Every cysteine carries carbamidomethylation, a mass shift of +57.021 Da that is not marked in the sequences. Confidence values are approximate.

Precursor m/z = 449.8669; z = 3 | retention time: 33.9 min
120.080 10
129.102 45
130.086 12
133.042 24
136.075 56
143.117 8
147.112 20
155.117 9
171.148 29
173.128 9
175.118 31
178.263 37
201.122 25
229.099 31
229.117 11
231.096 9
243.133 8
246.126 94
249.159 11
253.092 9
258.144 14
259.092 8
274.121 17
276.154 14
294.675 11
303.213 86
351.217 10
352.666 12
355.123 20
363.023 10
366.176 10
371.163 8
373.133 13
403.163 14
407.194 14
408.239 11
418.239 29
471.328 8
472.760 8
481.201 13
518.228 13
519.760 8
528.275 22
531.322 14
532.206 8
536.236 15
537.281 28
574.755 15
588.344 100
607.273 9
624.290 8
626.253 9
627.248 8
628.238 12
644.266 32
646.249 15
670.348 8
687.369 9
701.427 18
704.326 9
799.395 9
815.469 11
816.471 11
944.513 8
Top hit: YDHLDPAEMEK, very strong
PTMs: none; Calculated monoisotopic mass: 1346.5813 Da; Error: -1.8 ppm; Intensity explained: 23%; Bond coverage: 6 of 10; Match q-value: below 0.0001; Source protein: Heat shock 70 kDa protein 4L (HSPA4L, A0A096NPS1); Location: 727-737
Marked peaks: 136.075 immonium Y, 129.102 y1-H2O+, 644.266 b5+, 147.112 y1+, 536.236 y4+, 407.194 y3+, 276.154 y2+, 258.144 y2-H2O+, 518.228 y4-H2O+, 130.086 y1-NH3+, 352.666 y6++, 704.326 y6+, 607.273 y5+, 626.253 b5-H2O+, 371.163 b6++
Probably co-isolated: CLEENLGIDKR (3+), giving 175.118 y1+, 274.121 b2+, 303.213 y2+, 403.163 b3+, 418.239 y3+, 531.322 y4+, 532.206 b4+, 588.344 y5+, 646.249 b5+, 701.427 y6+, 815.469 y7+, 944.513 y8+

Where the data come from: Enzyme used for proteolysis: trypsin. Mass spectrometer Orbitrap Fusion Lumos, fragmentation HCD.